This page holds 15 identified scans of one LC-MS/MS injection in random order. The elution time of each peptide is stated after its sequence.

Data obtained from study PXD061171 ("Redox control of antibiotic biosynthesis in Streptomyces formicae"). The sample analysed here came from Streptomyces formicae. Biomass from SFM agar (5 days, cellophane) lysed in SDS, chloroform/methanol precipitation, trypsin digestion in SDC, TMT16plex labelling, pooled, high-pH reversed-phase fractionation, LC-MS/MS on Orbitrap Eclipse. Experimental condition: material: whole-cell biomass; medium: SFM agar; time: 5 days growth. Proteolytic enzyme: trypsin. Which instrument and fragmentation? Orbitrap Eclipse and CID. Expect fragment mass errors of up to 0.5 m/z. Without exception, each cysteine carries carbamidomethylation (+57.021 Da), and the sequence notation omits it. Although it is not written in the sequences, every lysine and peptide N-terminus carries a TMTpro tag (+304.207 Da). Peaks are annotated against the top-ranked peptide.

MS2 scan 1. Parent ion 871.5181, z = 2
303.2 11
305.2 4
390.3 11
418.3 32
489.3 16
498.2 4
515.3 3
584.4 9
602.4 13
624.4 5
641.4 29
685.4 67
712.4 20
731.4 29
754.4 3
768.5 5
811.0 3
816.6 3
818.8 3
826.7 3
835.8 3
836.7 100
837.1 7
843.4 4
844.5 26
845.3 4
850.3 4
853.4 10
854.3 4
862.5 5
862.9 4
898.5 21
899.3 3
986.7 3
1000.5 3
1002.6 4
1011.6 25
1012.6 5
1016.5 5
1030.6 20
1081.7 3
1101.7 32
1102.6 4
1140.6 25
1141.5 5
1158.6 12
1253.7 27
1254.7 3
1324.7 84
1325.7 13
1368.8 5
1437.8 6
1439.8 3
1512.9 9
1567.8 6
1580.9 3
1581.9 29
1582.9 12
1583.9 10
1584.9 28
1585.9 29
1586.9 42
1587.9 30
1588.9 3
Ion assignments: 303.2 = y(2)+, 641.4 = y(6)+, 712.4 = y(7)+, 898.5 = y(8)+, 1011.6 = y(9)+, 1140.6 = y(10)+, 1253.7 = y(11)+, 1324.7 = y(12)+, 418.3 = b(1)+, 489.3 = b(2)+, 602.4 = b(3)+, 731.4 = b(4)+, 844.5 = b(5)+, 1030.6 = b(6)+, 1101.7 = b(7)+, 1158.6 = b(8)+, 1368.8 = b(10)+, 1439.8 = b(11)+, 1567.8 = b(12)+, 624.4 = y(6)-NH3+, 390.3 = a(1)+, 816.6 = a(5)+, 1002.6 = a(6)+, 584.4 = y(5)+ or b(3)-H2O+, 862.5 = precursor-H2O++, 899.3 = y(8)+ isotope, 1102.6 = b(7)+ isotope, 1141.5 = y(10)+ isotope, 1254.7 = y(11)+ isotope, 1325.7 = y(12)+ isotope
Likeliest peptide: IALELWAGPLAQR, probability 0.99
tR = 99.6 min

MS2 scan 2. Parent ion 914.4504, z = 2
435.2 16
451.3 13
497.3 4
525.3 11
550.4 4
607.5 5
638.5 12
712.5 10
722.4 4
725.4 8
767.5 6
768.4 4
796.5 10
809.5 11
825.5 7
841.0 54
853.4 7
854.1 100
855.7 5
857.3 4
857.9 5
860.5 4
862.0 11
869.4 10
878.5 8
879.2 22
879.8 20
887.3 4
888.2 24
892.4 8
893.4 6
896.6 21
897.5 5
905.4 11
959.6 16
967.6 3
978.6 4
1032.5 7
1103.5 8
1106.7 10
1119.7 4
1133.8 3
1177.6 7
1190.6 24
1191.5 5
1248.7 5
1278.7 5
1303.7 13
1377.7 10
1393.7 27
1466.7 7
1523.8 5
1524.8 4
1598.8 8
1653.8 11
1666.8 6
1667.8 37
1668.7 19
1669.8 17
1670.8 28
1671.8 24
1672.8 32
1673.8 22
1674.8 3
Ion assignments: 435.2 = y(3)+, 550.4 = y(4)+, 722.4 = y(6)+, 869.4 = y(7)+, 1032.5 = y(8)+, 1103.5 = y(9)+, 1190.6 = y(10)+, 1303.7 = y(11)+, 1466.7 = y(12)+, 525.3 = b(2)+, 638.5 = b(3)+, 725.4 = b(4)+, 796.5 = b(5)+, 959.6 = b(6)+, 1106.7 = b(7)+, 1177.6 = b(8)+, 1278.7 = b(9)+, 1393.7 = b(10)+, 1524.8 = b(11)+, 1653.8 = b(12)+, 497.3 = a(2)+, 905.4 = precursor-H2O++, 1191.5 = y(10)+ isotope
Likeliest peptide: GYISAYFATDMER, probability 0.99
tR = 83.3 min

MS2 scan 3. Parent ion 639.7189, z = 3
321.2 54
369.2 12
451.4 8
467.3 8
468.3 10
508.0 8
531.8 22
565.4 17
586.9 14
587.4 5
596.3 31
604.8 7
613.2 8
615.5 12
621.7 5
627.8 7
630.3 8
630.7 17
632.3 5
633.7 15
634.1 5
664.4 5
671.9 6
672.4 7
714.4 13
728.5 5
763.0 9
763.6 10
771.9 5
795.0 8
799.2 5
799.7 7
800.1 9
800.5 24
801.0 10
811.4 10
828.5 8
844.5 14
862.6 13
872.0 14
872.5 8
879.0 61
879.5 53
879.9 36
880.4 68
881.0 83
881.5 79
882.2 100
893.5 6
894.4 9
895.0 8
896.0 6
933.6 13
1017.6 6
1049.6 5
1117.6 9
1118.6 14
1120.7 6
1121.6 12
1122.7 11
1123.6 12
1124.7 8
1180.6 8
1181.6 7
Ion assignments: 632.3 = y(6)+, 1017.6 = y(11)+, 1180.6 = y(12)+, 369.2 = b(1)++, 508.0 = b(4)++, 586.9 = b(6)++, 671.9 = b(8)++, 771.9 = b(10)++, 828.5 = b(11)++, 872.0 = b(12)++, 763.0 = b(10)-H2O++, 633.7 = precursor-H2O+++, 1181.6 = y(12)+ isotope
Likeliest peptide: KYGGTGLGLSISR, probability 0.99
tR = 62.2 min

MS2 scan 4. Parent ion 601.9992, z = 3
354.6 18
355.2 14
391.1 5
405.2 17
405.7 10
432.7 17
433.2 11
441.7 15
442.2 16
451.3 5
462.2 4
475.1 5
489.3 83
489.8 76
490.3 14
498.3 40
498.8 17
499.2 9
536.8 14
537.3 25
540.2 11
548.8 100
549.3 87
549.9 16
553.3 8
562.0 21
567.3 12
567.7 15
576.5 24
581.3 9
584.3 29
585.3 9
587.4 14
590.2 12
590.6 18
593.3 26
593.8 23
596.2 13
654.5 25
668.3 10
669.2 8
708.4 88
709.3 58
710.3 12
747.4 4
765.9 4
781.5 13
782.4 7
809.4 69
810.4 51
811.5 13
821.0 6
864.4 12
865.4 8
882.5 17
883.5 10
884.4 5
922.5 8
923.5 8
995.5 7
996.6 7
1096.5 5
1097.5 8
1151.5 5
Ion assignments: 708.4 = y(6)+, 354.6 = y(6)++, 809.4 = y(7)+, 405.2 = y(7)++, 922.5 = y(8)+, 462.2 = y(8)++, 668.3 = b(3)+, 781.5 = b(4)+, 882.5 = b(5)+, 995.5 = b(6)+, 498.3 = b(6)++, 1096.5 = b(7)+, 548.8 = b(7)++, 765.9 = b(11)++, 593.3 = y(5)-H2O+, 864.4 = b(5)-H2O+, 489.3 = b(6)-H2O++, 596.2 = precursor-H2O+++, 782.4 = b(4)+ isotope, 865.4 = b(5)-H2O+ isotope, 883.5 = b(5)+ isotope
Likeliest peptide: YAELTITPYSSVR, probability 0.99
tR = 76.1 min

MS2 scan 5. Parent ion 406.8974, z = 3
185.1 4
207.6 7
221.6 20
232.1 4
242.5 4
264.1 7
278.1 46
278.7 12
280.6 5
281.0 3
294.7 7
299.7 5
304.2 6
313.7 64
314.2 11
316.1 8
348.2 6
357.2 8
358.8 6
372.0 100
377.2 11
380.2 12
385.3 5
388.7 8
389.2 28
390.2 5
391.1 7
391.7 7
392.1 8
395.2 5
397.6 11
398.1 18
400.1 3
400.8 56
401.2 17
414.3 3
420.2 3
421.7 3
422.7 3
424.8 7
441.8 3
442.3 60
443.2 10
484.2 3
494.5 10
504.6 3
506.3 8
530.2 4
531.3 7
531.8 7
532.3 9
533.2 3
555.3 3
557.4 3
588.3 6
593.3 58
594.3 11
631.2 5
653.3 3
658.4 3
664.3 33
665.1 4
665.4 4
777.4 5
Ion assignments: 377.2 = y(3)+, 506.3 = y(4)+, 593.3 = y(5)+, 664.3 = y(6)+, 777.4 = y(7)+, 389.2 = y(7)++, 442.3 = b(1)+, 221.6 = b(1)++, 555.3 = b(2)+, 278.1 = b(2)++, 313.7 = b(3)++, 357.2 = b(4)++, 421.7 = b(5)++, 414.3 = a(1)+, 400.8 = precursor-H2O+++, 443.2 = b(1)+ isotope, 594.3 = y(5)+ isotope
Likeliest peptide: HLASETTR, probability 0.99
tR = 31.6 min

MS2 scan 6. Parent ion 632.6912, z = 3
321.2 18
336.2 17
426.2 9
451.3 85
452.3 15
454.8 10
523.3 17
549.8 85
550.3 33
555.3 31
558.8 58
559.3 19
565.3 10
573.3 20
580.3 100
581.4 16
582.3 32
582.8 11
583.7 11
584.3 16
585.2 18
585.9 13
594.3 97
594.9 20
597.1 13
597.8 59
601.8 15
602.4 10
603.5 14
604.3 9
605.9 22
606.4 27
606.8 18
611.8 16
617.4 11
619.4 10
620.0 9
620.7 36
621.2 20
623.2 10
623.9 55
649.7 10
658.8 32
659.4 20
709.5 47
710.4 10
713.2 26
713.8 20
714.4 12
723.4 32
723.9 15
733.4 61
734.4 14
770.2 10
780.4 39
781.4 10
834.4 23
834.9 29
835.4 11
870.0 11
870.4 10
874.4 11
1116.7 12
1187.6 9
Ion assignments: 451.3 = y(1)+, 580.3 = y(2)+, 709.5 = y(3)+, 780.4 = y(4)+, 582.3 = y(8)++, 733.4 = b(4)+, 523.3 = b(7)++, 1116.7 = b(8)+, 558.8 = b(8)++, 1187.6 = b(9)+, 594.3 = b(9)++, 658.8 = b(10)++, 723.4 = b(11)++, 834.4 = y(5)-NH3+, 549.8 = b(8)-H2O++, 452.3 = y(1)+ isotope, 581.4 = y(2)+ isotope, 710.4 = y(3)+ isotope, 734.4 = b(4)+ isotope, 781.4 = y(4)+ isotope
Likeliest peptide: VDLTPNTAAEEK, probability 0.99
tR = 62.5 min

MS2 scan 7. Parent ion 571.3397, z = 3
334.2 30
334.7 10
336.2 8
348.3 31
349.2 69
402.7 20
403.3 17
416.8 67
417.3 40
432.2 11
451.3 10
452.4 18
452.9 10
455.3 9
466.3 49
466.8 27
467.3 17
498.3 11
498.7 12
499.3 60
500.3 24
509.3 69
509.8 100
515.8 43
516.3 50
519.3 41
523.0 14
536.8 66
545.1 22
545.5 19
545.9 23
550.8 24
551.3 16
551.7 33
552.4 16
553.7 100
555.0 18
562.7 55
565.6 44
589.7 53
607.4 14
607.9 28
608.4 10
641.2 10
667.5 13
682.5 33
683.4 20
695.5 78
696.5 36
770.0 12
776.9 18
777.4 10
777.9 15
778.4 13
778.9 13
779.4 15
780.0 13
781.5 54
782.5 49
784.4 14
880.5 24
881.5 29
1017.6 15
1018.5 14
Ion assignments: 432.2 = y(4)+, 682.5 = y(6)+, 781.5 = y(7)+, 880.5 = y(8)+, 1017.6 = y(9)+, 509.3 = y(9)++, 607.4 = y(11)++, 499.3 = b(2)+, 695.5 = b(4)+, 348.3 = b(4)++, 416.8 = b(5)++, 466.3 = b(6)++, 516.3 = b(7)++, 641.2 = b(9)++, 552.4 = y(5)-NH3+, 334.2 = a(1)+ or y(9)-H2O+++, 565.6 = precursor-H2O+++, 500.3 = b(2)+ isotope, 696.5 = b(4)+ isotope
Likeliest peptide: GHPVHVVLHTGVR, probability 0.99
tR = 43.3 min

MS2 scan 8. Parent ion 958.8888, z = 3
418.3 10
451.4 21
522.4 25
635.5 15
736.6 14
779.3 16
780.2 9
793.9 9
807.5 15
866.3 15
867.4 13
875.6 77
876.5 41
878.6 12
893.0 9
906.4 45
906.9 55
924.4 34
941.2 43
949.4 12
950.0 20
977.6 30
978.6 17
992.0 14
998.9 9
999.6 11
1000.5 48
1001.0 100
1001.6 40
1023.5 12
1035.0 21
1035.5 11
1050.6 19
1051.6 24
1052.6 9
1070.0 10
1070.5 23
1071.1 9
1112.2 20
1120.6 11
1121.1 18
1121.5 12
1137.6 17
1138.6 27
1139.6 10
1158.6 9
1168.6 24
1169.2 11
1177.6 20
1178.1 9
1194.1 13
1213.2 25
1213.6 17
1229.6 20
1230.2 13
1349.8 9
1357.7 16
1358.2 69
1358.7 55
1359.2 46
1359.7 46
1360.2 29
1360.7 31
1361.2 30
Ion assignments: 451.4 = y(1)+, 522.4 = y(2)+, 635.5 = y(3)+, 736.6 = y(4)+, 807.5 = y(5)+, 878.6 = y(6)+, 977.6 = y(7)+, 1001.0 = y(16)++, 1158.6 = y(19)++, 1194.1 = y(20)++, 418.3 = b(1)+, 875.6 = b(6)+, 793.9 = b(12)++, 950.0 = b(15)++, 1035.0 = b(17)++, 1070.5 = b(18)++, 1121.1 = b(19)++, 1177.6 = b(20)++, 1213.2 = b(21)++, 1229.6 = y(21)++ or a(9)+, 876.5 = b(6)+ isotope, 978.6 = y(7)+ isotope
Likeliest peptide: LAATVDERPELSPVDVAATLAK, probability 0.99
tR = 90.1 min

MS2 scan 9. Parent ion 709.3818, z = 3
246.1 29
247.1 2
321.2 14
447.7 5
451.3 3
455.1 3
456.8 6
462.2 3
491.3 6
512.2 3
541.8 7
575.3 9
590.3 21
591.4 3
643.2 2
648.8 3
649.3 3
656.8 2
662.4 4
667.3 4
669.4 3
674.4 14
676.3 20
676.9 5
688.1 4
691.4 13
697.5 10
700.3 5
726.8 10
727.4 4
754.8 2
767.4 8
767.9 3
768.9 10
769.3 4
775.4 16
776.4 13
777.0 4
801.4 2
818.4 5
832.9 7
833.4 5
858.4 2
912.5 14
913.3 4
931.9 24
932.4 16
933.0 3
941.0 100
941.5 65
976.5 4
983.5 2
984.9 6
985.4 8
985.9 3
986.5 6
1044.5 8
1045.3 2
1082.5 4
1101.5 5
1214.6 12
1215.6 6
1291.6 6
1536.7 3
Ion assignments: 246.1 = y(2)+, 462.2 = y(4)+, 575.3 = y(5)+, 674.4 = y(6)+, 775.4 = y(7)+, 912.5 = y(8)+, 456.8 = y(8)++, 1082.5 = y(10)+, 541.8 = y(10)++, 1536.7 = y(16)+, 768.9 = y(16)++, 818.4 = y(17)++, 491.3 = b(1)+, 590.3 = b(2)+, 801.4 = b(5)+, 858.4 = b(6)+, 1044.5 = b(8)+, 1101.5 = b(9)+, 1214.6 = b(10)+, 676.3 = b(11)++, 726.8 = b(12)++, 832.9 = b(14)++, 941.0 = b(16)++, 976.5 = b(17)++, 669.4 = b(3)-H2O+, 767.4 = b(13)-H2O++, 931.9 = b(16)-H2O++, 591.4 = b(2)+ isotope, 913.3 = y(8)+ isotope, 1045.3 = b(8)+ isotope, 1215.6 = b(10)+ isotope
Likeliest peptide: WVPGGGGEGLHTVLTDAR, probability 0.99
tR = 74.5 min

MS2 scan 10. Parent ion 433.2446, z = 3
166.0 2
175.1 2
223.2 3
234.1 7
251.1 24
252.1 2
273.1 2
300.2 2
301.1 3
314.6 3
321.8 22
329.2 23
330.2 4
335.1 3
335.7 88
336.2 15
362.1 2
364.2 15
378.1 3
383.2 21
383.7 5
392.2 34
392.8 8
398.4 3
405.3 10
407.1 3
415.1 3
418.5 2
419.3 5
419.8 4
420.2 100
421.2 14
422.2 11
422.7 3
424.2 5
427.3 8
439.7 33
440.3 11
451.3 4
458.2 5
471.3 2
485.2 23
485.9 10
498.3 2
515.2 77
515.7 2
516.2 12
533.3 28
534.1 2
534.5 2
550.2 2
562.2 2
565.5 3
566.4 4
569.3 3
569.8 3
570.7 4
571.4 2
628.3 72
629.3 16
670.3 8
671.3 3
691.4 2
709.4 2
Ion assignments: 175.1 = y(1)+, 329.2 = y(3)+, 458.2 = y(4)+, 515.2 = y(5)+, 628.3 = y(6)+, 439.7 = y(8)++, 420.2 = b(1)+, 533.3 = b(2)+, 670.3 = b(3)+, 335.7 = b(3)++, 485.2 = b(6)++, 383.2 = y(7)++ or b(4)-H2O++, 392.2 = a(1)+ or b(4)++, 427.3 = precursor-H2O+++, 421.2 = b(1)+ isotope, 629.3 = y(6)+ isotope, 671.3 = b(3)+ isotope
Likeliest peptide: DLHLGEPGR, probability 0.99
tR = 51.8 min

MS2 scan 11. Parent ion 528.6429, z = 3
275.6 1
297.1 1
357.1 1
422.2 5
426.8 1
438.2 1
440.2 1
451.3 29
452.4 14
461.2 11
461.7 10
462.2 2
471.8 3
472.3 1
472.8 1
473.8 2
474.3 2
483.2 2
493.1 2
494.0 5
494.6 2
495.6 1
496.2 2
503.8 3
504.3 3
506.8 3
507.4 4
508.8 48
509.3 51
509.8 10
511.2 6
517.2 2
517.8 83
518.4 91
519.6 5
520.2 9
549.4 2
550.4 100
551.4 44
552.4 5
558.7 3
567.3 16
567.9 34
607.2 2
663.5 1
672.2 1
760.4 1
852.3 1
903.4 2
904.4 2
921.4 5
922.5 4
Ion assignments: 451.3 = y(1)+, 550.4 = y(2)+, 921.4 = b(6)+, 461.2 = b(6)++, 517.8 = b(7)++, 567.3 = b(8)++, 517.2 = b(2)-H2O+, 508.8 = b(7)-H2O++, 507.4 = a(2)+, 551.4 = y(2)+ isotope, 922.5 = b(6)+ isotope
Likeliest peptide: DDVADTIVK, probability 0.98
tR = 63.1 min

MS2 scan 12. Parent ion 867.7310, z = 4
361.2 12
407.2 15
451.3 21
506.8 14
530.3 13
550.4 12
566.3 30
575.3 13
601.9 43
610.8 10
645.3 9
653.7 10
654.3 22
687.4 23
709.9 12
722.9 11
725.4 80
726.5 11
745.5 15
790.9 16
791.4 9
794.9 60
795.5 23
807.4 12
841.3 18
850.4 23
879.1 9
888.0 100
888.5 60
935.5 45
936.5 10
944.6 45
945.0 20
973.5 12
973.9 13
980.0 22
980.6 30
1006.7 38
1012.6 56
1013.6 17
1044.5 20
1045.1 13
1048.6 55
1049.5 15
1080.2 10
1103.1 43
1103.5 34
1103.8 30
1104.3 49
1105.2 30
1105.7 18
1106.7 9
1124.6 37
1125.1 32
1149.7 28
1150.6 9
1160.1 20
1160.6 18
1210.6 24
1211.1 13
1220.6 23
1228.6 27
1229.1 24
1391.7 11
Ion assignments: 451.3 = y(1)+, 550.4 = y(2)+, 687.4 = y(3)+, 1012.6 = y(6)+, 506.8 = y(6)++, 794.9 = y(9)++, 888.0 = y(11)++, 944.6 = y(12)++, 980.0 = y(13)++, 1044.5 = y(14)++, 1124.6 = y(15)++, 1160.1 = y(16)++, 1210.6 = y(17)++, 654.3 = b(3)+, 725.4 = b(4)+, 935.5 = b(6)+, 1048.6 = b(7)+, 1149.7 = b(8)+, 1220.6 = b(9)+, 790.9 = b(12)++, 1228.6 = b(18)++, 1391.7 = b(21)++, 973.9 = b(22)+++, 1006.7 = b(23)+++, 726.5 = b(4)+ isotope, 936.5 = b(6)+ isotope, 1013.6 = y(6)+ isotope, 1049.5 = b(7)+ isotope, 1150.6 = b(8)+ isotope
Likeliest peptide: EGYAPIITACEALGEGSKPLDHVK, probability 0.99
tR = 83.2 min

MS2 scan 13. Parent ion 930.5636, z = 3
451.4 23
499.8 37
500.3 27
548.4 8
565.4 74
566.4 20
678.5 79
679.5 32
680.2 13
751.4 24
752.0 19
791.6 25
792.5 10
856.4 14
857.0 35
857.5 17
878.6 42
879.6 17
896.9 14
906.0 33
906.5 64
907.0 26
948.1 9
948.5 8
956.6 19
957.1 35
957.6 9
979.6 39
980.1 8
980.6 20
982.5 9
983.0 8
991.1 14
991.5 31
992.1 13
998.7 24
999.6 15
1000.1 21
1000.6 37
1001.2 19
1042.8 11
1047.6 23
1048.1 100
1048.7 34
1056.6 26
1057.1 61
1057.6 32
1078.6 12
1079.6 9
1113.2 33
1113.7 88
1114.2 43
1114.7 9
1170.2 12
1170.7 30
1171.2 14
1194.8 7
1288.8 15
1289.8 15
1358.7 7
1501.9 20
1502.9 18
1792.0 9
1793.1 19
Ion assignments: 451.4 = y(1)+, 565.4 = y(2)+, 678.5 = y(3)+, 791.6 = y(4)+, 878.6 = y(5)+, 979.6 = y(6)+, 1078.6 = y(7)+, 1288.8 = y(9)+, 1792.0 = y(14)+, 998.7 = b(6)+, 499.8 = b(6)++, 1194.8 = b(8)+, 1501.9 = b(11)+, 751.4 = b(11)++, 856.4 = b(13)++, 906.5 = b(14)++, 957.1 = b(15)++, 1000.6 = b(16)++, 1056.6 = b(17)++, 1113.2 = b(18)++, 1170.2 = b(19)++, 1358.7 = y(10)-NH3+, 1793.1 = b(14)-H2O+, 991.1 = b(16)-H2O++, 1047.6 = b(17)-H2O++, 548.4 = b(7)++ or y(2)-NH3+, 566.4 = y(2)+ isotope, 679.5 = y(3)+ isotope, 792.5 = y(4)+ isotope, 879.6 = y(5)+ isotope, 999.6 = b(6)+ isotope, 1079.6 = y(7)+ isotope, 1502.9 = b(11)+ isotope
Likeliest peptide: RPVIIDPVYGSPLVTSLINK, probability 0.99
tR = 96.8 min

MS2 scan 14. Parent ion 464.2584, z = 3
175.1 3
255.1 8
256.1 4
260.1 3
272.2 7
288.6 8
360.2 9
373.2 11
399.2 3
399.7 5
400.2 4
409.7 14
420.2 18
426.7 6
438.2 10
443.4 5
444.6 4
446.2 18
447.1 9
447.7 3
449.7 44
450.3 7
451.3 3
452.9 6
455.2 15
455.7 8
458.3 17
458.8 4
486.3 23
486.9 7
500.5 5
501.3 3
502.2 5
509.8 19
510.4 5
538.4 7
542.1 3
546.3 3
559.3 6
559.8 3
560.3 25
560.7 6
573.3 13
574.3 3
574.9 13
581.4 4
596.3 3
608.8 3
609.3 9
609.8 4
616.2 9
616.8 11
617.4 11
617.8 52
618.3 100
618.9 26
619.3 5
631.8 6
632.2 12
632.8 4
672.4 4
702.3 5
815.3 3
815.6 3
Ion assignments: 175.1 = y(1)+, 272.2 = y(2)+, 373.2 = y(3)+, 502.2 = y(4)+, 573.3 = y(5)+, 702.3 = y(6)+, 815.3 = y(7)+, 486.3 = y(8)++, 420.2 = b(1)+, 288.6 = b(2)++, 409.7 = b(4)++, 509.8 = b(6)++, 560.3 = b(7)++, 609.3 = b(8)++, 559.3 = b(2)-NH3+, 672.4 = b(3)-NH3+, 458.3 = precursor-H2O+++, 574.3 = y(5)+ isotope
Likeliest peptide: DRIEAETPR, probability 0.99
tR = 38.7 min

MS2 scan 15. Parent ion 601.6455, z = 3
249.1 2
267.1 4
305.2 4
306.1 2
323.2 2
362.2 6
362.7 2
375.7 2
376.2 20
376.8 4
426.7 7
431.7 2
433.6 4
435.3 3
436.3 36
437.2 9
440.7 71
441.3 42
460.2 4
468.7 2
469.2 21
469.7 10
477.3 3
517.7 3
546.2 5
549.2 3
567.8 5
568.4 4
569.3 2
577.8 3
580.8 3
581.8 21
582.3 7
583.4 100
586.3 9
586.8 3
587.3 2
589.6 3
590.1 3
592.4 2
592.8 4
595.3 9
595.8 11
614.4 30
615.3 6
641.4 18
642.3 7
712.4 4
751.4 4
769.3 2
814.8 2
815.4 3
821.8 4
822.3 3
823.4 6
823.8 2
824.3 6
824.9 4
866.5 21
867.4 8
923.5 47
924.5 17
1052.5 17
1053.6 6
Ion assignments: 641.4 = y(6)+, 712.4 = y(7)+, 769.3 = y(8)+, 866.5 = y(9)+, 433.6 = y(9)++, 923.5 = y(10)+, 1052.5 = y(11)+, 595.3 = y(12)++, 376.2 = b(1)+, 477.3 = b(2)+, 614.4 = b(3)+, 440.7 = b(5)++, 469.2 = b(6)++, 581.8 = b(9)++, 586.3 = a(3)+ or y(12)-H2O++, 615.3 = b(3)+ isotope, 642.3 = y(6)+ isotope, 867.4 = y(9)+ isotope, 924.5 = y(10)+ isotope, 1053.6 = y(11)+ isotope
Likeliest peptide: ATHHEGPGAPNSPAR, probability 0.99
tR = 25.8 min